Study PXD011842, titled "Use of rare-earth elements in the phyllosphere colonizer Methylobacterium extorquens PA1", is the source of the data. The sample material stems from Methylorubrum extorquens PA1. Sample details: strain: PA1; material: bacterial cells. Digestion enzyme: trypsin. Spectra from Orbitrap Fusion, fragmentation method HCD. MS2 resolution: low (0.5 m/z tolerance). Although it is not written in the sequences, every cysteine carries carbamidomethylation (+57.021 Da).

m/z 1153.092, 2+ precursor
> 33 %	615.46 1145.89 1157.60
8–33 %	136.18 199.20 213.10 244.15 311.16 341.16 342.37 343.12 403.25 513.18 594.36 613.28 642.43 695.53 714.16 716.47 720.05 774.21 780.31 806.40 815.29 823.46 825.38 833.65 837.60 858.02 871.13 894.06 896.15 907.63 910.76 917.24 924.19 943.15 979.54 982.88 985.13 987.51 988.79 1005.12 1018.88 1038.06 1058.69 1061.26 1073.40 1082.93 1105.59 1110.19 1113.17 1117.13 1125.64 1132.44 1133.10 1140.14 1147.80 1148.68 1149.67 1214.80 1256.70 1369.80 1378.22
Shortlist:
1) FYTPENAILVVAGDVTPDEVR (99%)
PTMs: none; Chemical formula: C104H161N25O34; Monoisotopic mass: 2304.1638 Da; Bond coverage: 10 of 20; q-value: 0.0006; Order not fixed by the main ion series: F1-Y2, T3-A7, G13-V15, P17-D18, E19-R21
Explained peaks:
m/z 403.25: y3
m/z 615.46: y5
m/z 716.47: y6
m/z 987.51: y9
m/z 1058.69: y10
m/z 1157.60: y11
m/z 1256.70: y12
m/z 1369.80: y13
m/z 311.16: b2
m/z 823.46: b7
m/z 1148.68: b10
m/z 806.40: b7-NH3
m/z 136.18: Y immonium
m/z 1149.67: b10 M+1